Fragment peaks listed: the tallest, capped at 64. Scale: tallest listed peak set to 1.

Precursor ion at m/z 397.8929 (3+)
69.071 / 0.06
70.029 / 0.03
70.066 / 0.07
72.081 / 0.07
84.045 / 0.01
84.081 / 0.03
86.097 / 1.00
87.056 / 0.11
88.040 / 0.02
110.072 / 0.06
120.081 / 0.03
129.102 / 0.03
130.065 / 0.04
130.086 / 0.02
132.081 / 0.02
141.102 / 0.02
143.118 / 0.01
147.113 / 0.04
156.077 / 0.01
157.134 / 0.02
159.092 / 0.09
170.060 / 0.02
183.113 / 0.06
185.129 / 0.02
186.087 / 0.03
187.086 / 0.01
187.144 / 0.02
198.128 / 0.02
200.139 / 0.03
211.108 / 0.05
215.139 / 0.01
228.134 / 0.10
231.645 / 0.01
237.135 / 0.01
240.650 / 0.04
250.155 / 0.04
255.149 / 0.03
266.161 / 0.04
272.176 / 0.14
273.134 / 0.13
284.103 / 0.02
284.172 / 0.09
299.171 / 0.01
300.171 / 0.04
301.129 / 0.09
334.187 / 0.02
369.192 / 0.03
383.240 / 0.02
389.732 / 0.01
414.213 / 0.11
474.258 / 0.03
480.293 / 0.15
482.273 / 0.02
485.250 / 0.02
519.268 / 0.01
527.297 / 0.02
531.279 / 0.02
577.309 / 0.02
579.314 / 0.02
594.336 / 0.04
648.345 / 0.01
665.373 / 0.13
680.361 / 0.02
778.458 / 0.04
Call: INWIANPVHK, almost certain, 99%
Theoretical neutral mass: 1190.6560 Da
Error: +0.7 ppm
Explained intensity: 83%
Bonds covered: 8 of 9
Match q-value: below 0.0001
Protein match: Ribosomal protein L15 (CNAG_01486, J9VTA9)
Observed mass: 1190.657 Da
Order not fixed by the main ion series: I1-N2
Fragment matches: 70.07 imm P; 72.08 imm V; 84.08 imm K-NH3; 86.10 imm L/I; 87.06 imm N; 110.07 imm H; 129.10 y1-H2O+; 130.09 y1-NH3+; 147.11 y1+; 157.13 internal-IA-CO; 159.09 imm W; 185.13 internal-IA; 186.09 internal-AN; 200.14 a2+; 211.11 b2-NH3+; 228.13 b2+; 237.14 internal-VH; 240.65 y4++; 266.16 y2-H2O+; 272.18 internal-WI-CO; 273.13 internal-NW-CO; 284.17 y2+; 299.17 internal-IAN; 300.17 internal-WI; 301.13 internal-NW; 334.19 internal-PVH; 383.24 y3+; 389.73 y7++; 414.21 b3+; 474.26 y8-NH3++; 480.29 y4+; 485.25 internal-NWIA; 527.30 b4+; 531.28 y9-NH3++; 577.31 y5-NH3+; 594.34 y5+; 648.35 y6-NH3+; 665.37 y6+; 778.46 y7+

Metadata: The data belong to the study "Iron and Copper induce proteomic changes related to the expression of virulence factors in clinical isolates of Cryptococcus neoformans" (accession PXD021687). Source organism: Cryptococcus neoformans VNI. Proteins were digested with trypsin. MS instrument: Q Exactive HF.